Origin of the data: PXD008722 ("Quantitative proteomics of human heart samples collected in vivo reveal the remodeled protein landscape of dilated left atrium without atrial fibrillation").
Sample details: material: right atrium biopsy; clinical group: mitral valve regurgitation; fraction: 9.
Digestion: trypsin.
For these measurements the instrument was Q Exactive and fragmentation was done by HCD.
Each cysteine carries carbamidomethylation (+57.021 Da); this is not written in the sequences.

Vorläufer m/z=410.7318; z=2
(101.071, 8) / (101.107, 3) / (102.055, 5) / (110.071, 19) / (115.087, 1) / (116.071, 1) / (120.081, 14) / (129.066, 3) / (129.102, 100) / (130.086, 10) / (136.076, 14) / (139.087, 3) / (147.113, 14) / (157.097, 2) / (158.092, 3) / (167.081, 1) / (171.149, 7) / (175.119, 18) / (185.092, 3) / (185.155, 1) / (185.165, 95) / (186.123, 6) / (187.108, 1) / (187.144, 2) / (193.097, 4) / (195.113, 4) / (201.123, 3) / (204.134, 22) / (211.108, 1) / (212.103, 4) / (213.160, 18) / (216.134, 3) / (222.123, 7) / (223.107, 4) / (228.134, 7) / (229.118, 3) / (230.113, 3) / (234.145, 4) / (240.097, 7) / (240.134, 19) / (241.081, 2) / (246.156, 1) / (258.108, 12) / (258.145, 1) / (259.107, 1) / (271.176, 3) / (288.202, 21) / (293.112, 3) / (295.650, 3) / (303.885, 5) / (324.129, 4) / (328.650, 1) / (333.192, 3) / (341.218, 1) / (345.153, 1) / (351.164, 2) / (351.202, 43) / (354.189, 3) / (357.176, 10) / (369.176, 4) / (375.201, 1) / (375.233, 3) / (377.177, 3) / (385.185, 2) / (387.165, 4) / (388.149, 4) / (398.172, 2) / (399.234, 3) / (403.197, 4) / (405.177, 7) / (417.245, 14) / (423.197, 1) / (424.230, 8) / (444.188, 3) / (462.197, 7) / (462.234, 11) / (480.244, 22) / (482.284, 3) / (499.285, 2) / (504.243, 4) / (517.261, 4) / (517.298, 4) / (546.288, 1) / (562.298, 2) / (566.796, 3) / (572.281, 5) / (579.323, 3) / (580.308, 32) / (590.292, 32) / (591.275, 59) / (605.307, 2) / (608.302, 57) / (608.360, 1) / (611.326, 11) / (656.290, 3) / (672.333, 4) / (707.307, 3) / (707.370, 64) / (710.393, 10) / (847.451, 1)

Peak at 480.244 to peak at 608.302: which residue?
Measured gap 128.058 versus residue mass 128.059: a match to glutamine (Q).

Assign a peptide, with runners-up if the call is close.
IVQEFGK [near certain]

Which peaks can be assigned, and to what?
* 101.07 = Imm-Q
* 101.11 = Imm-K
* 102.06 = Imm-E
* 120.08 = Imm-F
* 129.10 = y1-H2O+
* 130.09 = y1-NH3+
* 147.11 = y1+
* 185.17 = a2+
* 186.12 = y2-H2O+
* 187.11 = y2-NH3+
* 204.13 = y2+
* 213.16 = b2+
* 228.13 = VQ internal
* 230.11 = QE-CO internal
* 240.10 = QE-H2O internal
* 258.11 = QE internal
* 295.65 = y5-H2O++
* 333.19 = y3-H2O+
* 341.22 = b3+
* 351.20 = y3+
* 354.19 = y6++
* 357.18 = VQE internal
* 387.17 = QEF-H2O internal
* 405.18 = QEF internal
* 462.20 = QEFG internal
* 462.23 = y4-H2O+
* 480.24 = y4+
* 504.24 = VQEF internal
* 590.29 = y5-H2O+
* 591.28 = y5-NH3+
* 608.30 = y5+
* 707.37 = y6+
Probably co-isolated: VVGEHVEVHAR/3 at m/z 411.22, with y1+ 175.12, y2+ 246.16, y4+ 482.28, y5+ 611.33, y6+ 710.39, y7+ 847.45